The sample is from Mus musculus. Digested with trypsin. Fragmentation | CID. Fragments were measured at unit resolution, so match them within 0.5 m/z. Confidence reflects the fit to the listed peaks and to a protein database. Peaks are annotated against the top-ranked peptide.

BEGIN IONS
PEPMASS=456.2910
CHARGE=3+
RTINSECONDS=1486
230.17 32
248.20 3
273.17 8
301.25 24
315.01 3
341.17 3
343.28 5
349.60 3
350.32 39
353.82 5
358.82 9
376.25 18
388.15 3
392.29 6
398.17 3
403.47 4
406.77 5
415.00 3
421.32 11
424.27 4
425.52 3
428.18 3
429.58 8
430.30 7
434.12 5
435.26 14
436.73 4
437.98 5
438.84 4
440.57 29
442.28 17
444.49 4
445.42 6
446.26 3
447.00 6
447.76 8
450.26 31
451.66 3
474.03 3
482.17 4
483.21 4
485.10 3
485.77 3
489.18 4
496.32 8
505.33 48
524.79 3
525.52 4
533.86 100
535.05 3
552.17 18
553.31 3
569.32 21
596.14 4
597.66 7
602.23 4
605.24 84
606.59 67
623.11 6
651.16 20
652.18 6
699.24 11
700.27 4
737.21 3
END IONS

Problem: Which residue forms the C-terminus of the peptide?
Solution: That is lysine (K).

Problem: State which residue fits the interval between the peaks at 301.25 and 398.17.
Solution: For a gap of 96.92, the match is proline (P), with residue mass 97.05.

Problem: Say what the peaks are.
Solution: 376.25 y1 +K[+229.1629] | 358.82 y4^2 +PSR | 533.86 y8^2 | 301.25 b1 +[+229.1629]-A | 398.17 b2 +P | 552.17 b4 +PG | 651.16 b5 +V | 273.17 a1 | 450.26 precursor-H2O^3 | 553.31 b4+i | 652.18 b5+i

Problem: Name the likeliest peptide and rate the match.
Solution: [+229.1629]-APPGVPSRK[+229.1629]
P(correct): 99%
Also possible: nothing close

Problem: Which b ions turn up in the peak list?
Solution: b1, b2, b4 and b5.